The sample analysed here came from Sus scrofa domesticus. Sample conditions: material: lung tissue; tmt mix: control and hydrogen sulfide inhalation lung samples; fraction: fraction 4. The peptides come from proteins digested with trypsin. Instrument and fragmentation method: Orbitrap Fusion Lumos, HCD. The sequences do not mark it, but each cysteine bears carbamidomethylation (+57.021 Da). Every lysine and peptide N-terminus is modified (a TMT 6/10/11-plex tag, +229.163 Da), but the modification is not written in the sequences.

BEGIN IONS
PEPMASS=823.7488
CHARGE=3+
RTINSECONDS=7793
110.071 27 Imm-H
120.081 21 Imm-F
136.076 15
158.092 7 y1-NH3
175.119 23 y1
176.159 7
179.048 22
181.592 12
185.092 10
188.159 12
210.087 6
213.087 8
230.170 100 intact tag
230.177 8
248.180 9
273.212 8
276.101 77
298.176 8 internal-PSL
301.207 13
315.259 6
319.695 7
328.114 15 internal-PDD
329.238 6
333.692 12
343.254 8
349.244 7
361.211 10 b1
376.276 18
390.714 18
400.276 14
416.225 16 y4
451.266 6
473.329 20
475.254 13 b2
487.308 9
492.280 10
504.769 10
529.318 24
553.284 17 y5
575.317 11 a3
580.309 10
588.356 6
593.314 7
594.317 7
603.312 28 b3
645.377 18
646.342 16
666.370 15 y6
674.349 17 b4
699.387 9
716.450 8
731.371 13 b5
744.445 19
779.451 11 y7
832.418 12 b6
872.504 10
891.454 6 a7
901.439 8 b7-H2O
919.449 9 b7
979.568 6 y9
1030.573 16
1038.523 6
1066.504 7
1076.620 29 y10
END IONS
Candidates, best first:
1. MNQAGTSFPDDPSLLLHGPSR: 99%
Precursor error: -3.0 ppm
Matched intensity: 45%
Bond coverage: 14 of 20
Specificity: one end was not made by the enzyme